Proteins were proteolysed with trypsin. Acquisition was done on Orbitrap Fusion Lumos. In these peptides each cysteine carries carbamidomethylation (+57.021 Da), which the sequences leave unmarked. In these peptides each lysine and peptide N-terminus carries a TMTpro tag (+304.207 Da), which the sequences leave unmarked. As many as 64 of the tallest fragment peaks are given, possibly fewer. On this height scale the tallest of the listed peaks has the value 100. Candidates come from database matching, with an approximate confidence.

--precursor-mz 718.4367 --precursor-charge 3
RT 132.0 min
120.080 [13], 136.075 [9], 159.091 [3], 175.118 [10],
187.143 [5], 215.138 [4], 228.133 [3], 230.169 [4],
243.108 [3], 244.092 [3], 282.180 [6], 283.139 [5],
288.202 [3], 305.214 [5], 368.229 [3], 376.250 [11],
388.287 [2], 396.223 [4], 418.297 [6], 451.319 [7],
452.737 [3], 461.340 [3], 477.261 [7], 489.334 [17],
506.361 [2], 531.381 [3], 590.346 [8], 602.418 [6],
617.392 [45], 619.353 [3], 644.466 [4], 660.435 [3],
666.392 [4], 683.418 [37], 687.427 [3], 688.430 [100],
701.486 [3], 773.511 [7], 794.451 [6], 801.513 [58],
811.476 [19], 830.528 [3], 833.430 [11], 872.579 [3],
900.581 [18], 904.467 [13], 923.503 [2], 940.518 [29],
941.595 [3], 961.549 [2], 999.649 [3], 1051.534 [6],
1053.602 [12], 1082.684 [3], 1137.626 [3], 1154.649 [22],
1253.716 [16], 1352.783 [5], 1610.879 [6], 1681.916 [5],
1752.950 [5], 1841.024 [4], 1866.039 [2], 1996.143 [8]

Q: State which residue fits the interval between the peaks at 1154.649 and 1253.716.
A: The separation is 99.067, consistent with valine (V) at residue mass 99.068.

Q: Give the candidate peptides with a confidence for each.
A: ALQALVVTLEQPANLLR
Confidence: near certain
Not ruled out: n/a

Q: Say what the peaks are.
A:
175.118,y1+
187.143,int(TL-CO)
215.138,int(TL)
228.133,int(NL)
283.139,int(PAN)
288.202,y2+
305.214,tag ion
376.250,b1+
396.223,int(PANL)
461.340,a2+
489.334,b2+
617.392,b3+
660.435,a4+
666.392,y6-NH3+
683.418,y6+
688.430,b4+
794.451,y7-NH3+
801.513,b5+
811.476,y7+
900.581,b6+
940.518,y8+
999.649,b7+
1053.602,y9+
1082.684,b8-H2O+
1137.626,y10-NH3+
1154.649,y10+
1253.716,y11+
1352.783,y12+

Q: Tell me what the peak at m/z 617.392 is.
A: m/z 617.392 = b3+; the first 3 residues (ALQ), charge 1+.

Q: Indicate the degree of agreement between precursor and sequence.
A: The error is -1.0 ppm relative to the theoretical m/z of 718.4374.

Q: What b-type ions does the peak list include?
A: b1, b2, b3, b4, b5, b6 and b7.